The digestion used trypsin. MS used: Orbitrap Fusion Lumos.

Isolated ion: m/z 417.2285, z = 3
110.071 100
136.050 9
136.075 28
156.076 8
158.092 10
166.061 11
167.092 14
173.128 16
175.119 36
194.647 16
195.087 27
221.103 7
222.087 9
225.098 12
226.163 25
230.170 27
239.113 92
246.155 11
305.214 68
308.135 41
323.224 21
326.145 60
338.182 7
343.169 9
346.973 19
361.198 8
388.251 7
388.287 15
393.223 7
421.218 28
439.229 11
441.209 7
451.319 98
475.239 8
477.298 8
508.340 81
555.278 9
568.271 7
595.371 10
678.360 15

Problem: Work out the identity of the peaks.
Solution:
451.319 y1 +K(tmtpro)
226.163 y1++
508.340 y2 +G
595.371 y3 +S
239.113 b2 +TH
326.145 b3 +S
439.229 b4 +I
568.271 b5 +E
221.103 b2-H2O
308.135 b3-H2O
421.218 b4-H2O
225.098 int(HS)
338.182 int(HSI)
110.071 imm. H
305.214 cleaved tag

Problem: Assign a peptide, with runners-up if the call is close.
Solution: THSIESSGK(tmtpro)
Estimated confidence: almost certain

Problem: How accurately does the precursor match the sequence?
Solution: Compared with the calculated m/z (417.2284), the error amounts to +0.2 ppm.

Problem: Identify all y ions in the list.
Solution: y1, y2 and y3.

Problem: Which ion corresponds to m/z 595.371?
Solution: It is y3 at m/z 595.371: the last 3 residues (SGK), charge 1+.

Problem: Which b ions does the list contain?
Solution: b2, b3, b4 and b5.